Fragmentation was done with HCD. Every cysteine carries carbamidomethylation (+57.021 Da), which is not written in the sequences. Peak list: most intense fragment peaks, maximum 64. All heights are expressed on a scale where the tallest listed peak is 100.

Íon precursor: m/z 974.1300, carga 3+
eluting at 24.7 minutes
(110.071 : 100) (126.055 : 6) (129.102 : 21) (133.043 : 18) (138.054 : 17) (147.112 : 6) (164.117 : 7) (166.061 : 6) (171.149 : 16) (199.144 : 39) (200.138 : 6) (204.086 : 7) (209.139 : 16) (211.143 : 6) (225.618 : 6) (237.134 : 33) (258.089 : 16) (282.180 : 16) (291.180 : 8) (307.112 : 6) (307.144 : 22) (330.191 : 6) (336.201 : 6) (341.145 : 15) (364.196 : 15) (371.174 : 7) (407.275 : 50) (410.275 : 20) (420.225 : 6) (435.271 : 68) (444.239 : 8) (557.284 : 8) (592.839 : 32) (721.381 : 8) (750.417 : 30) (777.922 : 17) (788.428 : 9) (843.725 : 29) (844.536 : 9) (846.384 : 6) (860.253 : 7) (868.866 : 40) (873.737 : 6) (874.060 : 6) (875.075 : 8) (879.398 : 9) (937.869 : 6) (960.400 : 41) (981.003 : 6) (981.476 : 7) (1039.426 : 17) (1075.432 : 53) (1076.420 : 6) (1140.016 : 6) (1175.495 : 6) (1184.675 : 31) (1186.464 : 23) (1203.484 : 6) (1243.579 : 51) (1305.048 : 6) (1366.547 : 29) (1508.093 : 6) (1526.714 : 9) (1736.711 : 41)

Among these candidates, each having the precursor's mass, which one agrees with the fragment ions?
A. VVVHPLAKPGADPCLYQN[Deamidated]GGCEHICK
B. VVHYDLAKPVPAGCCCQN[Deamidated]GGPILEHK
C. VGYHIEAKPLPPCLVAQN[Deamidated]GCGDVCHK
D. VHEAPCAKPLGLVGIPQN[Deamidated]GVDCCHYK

Candidate A. Series b and y, matched ions: 18 for A, 4 for B, 2 for C and 2 for D.

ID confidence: 90%
Ion assignments: y1 147.112, y2 307.144, y3 420.225, y4 557.284, y8 960.400, y9 1075.432, y10 1203.484, y11 1366.547, y14 1736.711, y14^2+ 868.866, b2 199.144, b4 435.271, b8 844.536, b12 1184.675, b12^2+ 592.839, b14^2+ 721.381, b15^2+ 777.922, b18^2+ 981.003, y1-18 129.102, y10-17 1186.464, a2 171.149, a4 407.275, int(AK) 200.138, int(VH-28) 209.139, int(PL) 211.143, int(VH) 237.134, int(PC) 258.089, int(PLA) 282.180, int(VVH) 336.201, int(PGAD) 341.145, int(PCL) 371.174, int(PLAK) 410.275, imm H 110.071, imm C(cam) 133.043